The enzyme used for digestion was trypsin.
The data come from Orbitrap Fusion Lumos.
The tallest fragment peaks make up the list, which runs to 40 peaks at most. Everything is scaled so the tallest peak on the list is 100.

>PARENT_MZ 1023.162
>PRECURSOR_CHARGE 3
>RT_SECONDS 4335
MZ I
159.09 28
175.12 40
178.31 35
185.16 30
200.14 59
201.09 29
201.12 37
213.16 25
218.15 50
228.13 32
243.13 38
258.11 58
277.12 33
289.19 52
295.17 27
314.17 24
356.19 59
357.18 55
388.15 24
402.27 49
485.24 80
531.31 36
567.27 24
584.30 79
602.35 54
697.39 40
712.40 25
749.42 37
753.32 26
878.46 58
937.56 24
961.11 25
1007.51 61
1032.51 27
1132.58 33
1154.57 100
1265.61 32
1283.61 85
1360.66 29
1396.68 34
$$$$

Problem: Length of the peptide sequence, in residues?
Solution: 28 residues in total.

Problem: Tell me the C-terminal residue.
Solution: K, lysine.

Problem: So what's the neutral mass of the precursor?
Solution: Multiplying (m/z − 1.00728) by 3 gives a neutral mass of 3066.464 Da.

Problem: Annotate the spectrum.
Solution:
- 218.15: y2
- 289.19: y3
- 402.27: y4
- 531.31: y5
- 602.35: y6
- 749.42: y7
- 878.46: y8
- 1007.51: y9
- 1154.57: y10
- 1283.61: y11
- 228.13: b2
- 356.19: b3
- 485.24: b4
- 584.30: b5
- 697.39: b6
- 201.12: y2-NH3
- 1265.61: y11-H2O
- 200.14: a2
- 185.16: int. VI-CO
- 201.09: int. AE
- 213.16: int. VI
- 243.13: int. LE
- 258.11: int. QE
- 277.12: int. EF
- 314.17: int. IAE

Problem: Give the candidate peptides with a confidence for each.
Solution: NLQEVIAETDEDGSGLLEFEEFAELAAK
ID confidence: confident

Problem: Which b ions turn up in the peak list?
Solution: b2, b3, b4, b5 and b6.